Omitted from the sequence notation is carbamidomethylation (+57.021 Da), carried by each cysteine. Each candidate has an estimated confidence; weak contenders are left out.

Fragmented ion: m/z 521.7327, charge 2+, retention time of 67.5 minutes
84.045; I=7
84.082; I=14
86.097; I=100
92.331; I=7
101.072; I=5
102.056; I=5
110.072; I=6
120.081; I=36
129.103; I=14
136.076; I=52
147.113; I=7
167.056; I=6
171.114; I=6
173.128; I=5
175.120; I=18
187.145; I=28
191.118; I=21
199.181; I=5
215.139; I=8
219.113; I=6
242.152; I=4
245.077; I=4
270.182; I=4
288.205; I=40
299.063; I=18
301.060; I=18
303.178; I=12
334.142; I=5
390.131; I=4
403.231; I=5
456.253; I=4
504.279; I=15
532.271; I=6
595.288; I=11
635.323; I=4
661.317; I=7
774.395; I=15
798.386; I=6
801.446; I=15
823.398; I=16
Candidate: EDYMTDLR (almost certain, 99%)
Modifications: none
Error: +6.8 ppm
Bond coverage: 6 of 7
Protein match: Transmembrane protein 209 (Tmem209, Q8BRG8)
Stretches of unproven order: E1-D2
Fragment matches: Imm-E-H2O 84.045, Imm-L/I 86.097, a1 102.056, Imm-Y 136.076, y1 175.120, b2 245.077, y2 288.205, b3-H2O 390.131, y3 403.231, y4 504.279, y5 635.323, y6 798.386

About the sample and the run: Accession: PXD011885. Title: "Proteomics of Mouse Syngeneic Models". The sample was taken from Mus musculus. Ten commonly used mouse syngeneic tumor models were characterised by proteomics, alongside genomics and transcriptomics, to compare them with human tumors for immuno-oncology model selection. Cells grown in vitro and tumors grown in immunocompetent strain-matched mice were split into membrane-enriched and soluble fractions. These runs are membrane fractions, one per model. Sample conditions: strain: EL4; tumor type: T cell lymphoma; extract: membrane-enriched fraction. Enzymatic digestion was performed using trypsin. Instrument = Q Exactive; fragmentation = HCD.